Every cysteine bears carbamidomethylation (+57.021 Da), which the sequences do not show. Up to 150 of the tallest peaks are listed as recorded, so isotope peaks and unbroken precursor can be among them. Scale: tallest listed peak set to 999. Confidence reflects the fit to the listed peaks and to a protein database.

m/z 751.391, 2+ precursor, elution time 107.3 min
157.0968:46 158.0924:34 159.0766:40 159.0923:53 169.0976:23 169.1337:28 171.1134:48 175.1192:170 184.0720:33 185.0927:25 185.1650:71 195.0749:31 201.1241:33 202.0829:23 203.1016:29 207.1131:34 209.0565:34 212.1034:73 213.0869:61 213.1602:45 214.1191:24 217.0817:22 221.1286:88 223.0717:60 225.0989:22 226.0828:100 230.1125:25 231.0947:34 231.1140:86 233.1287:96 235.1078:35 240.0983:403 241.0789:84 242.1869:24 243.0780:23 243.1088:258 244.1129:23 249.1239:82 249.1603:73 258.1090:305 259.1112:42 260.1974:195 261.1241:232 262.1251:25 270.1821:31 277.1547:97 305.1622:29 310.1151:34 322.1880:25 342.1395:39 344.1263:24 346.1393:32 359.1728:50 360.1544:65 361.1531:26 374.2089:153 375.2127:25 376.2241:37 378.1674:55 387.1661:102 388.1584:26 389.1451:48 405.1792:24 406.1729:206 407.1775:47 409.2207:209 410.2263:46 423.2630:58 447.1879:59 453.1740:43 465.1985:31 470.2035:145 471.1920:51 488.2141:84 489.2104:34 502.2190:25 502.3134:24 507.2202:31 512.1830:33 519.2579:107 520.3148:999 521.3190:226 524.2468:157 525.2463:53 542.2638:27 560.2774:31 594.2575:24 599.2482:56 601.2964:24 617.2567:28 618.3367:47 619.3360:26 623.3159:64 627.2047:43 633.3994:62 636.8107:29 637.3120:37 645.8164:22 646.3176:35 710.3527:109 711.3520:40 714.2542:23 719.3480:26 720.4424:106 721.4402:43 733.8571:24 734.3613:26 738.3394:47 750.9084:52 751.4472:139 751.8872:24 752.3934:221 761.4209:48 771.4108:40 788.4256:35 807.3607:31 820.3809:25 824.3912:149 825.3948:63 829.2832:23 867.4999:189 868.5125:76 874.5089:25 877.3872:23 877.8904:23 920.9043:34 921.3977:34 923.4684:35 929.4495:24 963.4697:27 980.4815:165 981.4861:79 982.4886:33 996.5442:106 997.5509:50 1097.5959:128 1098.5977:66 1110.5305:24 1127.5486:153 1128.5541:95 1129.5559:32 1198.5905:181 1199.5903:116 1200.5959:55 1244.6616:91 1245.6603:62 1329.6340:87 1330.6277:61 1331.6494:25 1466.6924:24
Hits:
1) EQFTEFSIPYLK, good
Molecular formula: C72H104N14O21; Monoisotopic mass: 1500.7500 Da; Share of listed intensity explained: 33%; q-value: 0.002; Source protein: Uroporphyrinogen decarboxylase (A0A8R2ALX9); Protein's organism: Bombyx mori; Neutral mass: 1500.767 Da; Order taken from the database: E1-Q2, F6-S7, L11-K12
Fragment ions: y2 at 260.1974, y3 at 423.2630, y4 at 520.3148, y5 at 633.3994, y7 at 867.4999, y8 at 996.5442, y9 at 1097.5959, y10 at 1244.6616, b2 at 258.1090, b3 at 405.1792, y2-18 at 242.1869, b2-18 at 240.0983, b3-18 at 387.1661, b4-18 at 488.2141, b5-18 at 617.2567, a2 at 230.1125, int. FTE-18 at 360.1544, int. IPY at 374.2089, int. FTE at 378.1674, int. TEFS at 465.1985, b2+i at 259.1112, int. IPY+i at 375.2127, y4+i at 521.3190, y8+i at 997.5509, y9+i at 1098.5977, y10+i at 1245.6603

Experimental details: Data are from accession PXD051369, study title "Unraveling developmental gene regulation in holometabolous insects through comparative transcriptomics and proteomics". The sample was taken from Bombyx mori. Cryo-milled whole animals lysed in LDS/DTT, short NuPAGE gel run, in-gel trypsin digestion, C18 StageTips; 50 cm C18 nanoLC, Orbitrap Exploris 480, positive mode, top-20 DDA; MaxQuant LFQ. Proteolysis was carried out with trypsin. Tandem mass spectra were obtained on Orbitrap Exploris 480 by means of HCD fragmentation.